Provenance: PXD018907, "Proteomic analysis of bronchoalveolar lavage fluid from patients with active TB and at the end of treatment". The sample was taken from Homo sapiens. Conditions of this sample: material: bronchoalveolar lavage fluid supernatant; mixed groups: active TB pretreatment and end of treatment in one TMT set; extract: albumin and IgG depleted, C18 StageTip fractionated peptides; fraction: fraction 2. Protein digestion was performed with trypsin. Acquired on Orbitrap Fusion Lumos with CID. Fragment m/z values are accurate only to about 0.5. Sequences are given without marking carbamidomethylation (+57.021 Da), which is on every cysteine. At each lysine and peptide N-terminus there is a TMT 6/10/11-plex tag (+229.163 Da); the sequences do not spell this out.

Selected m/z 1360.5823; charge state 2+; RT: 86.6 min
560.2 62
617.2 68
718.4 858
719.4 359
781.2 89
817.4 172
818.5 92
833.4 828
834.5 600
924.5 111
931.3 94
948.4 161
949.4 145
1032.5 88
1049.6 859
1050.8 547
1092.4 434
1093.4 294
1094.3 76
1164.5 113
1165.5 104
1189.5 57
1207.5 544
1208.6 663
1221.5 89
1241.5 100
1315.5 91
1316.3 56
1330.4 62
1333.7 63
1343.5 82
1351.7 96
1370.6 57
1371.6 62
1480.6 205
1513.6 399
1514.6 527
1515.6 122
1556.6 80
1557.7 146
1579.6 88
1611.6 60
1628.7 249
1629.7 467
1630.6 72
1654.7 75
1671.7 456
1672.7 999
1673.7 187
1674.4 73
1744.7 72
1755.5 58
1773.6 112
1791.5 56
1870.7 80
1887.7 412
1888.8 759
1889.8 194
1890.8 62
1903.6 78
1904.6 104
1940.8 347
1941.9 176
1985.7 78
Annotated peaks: {"833.4": "y7", "948.4": "y8 +N(deam)", "1049.6": "y9 +T", "1164.5": "y10 +D", "1513.6": "y12 +YW", "1628.7": "y13 +D", "1903.6": "y15 +CD", "560.2": "b3 +GSW", "617.2": "b4 +G", "817.4": "b6 +TV", "1092.4": "b8 +CD", "1207.5": "b9 +D", "1370.6": "b10 +Y", "1556.6": "b11 +W", "1671.7": "b12 +D", "1887.7": "b14 +TN(deam)", "931.3": "y8-NH3", "1032.5": "y9-NH3", "1611.6": "y13-NH3", "1208.6": "y20-H2O(2+)", "1189.5": "b9-H2O", "1654.7": "b12-NH3", "1870.7": "b14-NH3", "1744.7": "a13", "718.4": "y6 or b5", "1351.7": "precursor-H2O(2+)", "818.5": "b6+i", "1050.8": "y9+i", "1093.4": "b8+i", "1165.5": "y10+i", "1904.6": "y15+i"}
Proposed peptide: GSWGTVCDDYWDTN(deam)DANVVCR
Posterior probability: 65%
Close rivals: GSWGTVCDDYWDTNDAN(deam)VVCR, 30%
Positional isomers that this scan does not fully resolve.
Protein: Scavenger receptor cysteine-rich domain-containing protein DMBT1 (DMBT1, Q9UGM3); Species: Homo sapiens